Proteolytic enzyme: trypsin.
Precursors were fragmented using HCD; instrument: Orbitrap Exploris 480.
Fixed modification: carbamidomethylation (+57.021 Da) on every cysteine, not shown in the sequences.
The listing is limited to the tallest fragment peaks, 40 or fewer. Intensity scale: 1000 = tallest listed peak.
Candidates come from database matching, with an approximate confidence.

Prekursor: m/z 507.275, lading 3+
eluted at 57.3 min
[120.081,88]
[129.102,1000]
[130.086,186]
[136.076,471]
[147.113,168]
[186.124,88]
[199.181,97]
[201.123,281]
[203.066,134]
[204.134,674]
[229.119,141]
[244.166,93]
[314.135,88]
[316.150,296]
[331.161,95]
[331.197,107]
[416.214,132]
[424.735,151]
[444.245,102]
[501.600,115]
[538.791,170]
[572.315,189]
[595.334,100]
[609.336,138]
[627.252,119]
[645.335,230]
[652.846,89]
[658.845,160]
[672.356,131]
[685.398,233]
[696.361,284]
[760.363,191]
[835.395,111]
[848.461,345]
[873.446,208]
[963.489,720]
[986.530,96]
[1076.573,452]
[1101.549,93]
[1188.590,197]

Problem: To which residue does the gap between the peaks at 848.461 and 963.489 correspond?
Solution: Peak-to-peak difference 115.028; matches aspartate (D), residue mass 115.027.

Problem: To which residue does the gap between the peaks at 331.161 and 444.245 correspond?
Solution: Measured gap 113.084 versus residue mass 113.084: a match to leucine or isoleucine (L/I).

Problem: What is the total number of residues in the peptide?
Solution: The peptide is 13 residues long.

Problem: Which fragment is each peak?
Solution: 129.102 y1-H2O, 963.489 y8, 204.134 y2, 136.076 immonium Y, 1076.573 y9, 848.461 y7, 316.150 SDI internal, 696.361 y12 2+, 201.123 DI-CO internal, 685.398 y6, 572.315 y5, 130.086 y1-NH3, 538.791 y9 2+, 147.113 y1, 658.845 b11 2+, 424.735 y7 2+, 229.119 DI internal, 203.066 SD internal, 416.214 y4, 672.356 b6, 501.600 precursor-NH3 3+, 444.245 b4, 595.334 y10 2+, 331.161 b3, 652.846 y11 2+, 314.135 b3-NH3, 186.124 y2-H2O

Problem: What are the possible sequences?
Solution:
  KSDILDYLRPDGK, probability 99%

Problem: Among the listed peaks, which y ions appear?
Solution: y1, y2, y4, y5, y6, y7, y8, y9, y10, y11 and y12.

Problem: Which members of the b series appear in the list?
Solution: b3, b4, b6 and b11.

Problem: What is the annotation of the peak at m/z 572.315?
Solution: m/z 572.315 is due to y5, that is, the last 5 residues (RPDGK), charge 1+.

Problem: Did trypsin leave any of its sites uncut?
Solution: The peptide has 1, after K1.